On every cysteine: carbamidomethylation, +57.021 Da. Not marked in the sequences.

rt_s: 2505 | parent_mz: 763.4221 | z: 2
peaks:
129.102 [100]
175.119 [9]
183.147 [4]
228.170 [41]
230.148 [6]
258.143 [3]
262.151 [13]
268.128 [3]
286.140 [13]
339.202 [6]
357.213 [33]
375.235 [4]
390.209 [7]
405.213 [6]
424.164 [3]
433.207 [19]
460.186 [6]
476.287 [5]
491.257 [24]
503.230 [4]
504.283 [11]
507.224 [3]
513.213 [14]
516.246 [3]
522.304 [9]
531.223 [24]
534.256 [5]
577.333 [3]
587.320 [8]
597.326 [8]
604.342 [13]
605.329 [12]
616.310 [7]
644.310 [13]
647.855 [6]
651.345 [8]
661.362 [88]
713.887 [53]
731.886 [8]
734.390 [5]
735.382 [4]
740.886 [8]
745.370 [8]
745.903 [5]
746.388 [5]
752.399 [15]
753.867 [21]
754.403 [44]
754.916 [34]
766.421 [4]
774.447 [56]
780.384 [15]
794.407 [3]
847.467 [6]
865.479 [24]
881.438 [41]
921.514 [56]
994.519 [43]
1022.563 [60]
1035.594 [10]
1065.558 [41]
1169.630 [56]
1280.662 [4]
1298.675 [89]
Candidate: VKEFTFLGITQSR (confidence 0.99)
Monoisotopic mass: 1524.8300 Da
Share of listed intensity explained: 60%
Bond coverage: 12 of 12
Ions assigned: 175.119 is y1; 262.151 is y2; 390.209 is y3; 491.257 is y4; 604.342 is y5; 661.362 is y6; 774.447 is y7; 921.514 is y8; 1022.563 is y9; 1169.630 is y10; 1298.675 is y11; 713.887 is y12 2+; 228.170 is b2; 357.213 is b3; 504.283 is b4; 605.329 is b5; 752.399 is b6; 865.479 is b7; 1035.594 is b9; 1280.662 is y11-H2O; 339.202 is b3-H2O; 587.320 is b5-H2O; 734.390 is b6-H2O; 847.467 is b7-H2O; 476.287 is a4; 577.333 is a5; 754.916 is prec-NH3 2+; 230.148 is internal-KE-CO; 258.143 is internal-KE; 405.213 is internal-KEF

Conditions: Sample conditions: run type: standard. Spectra were acquired by HCD fragmentation. Material: synthetic peptides.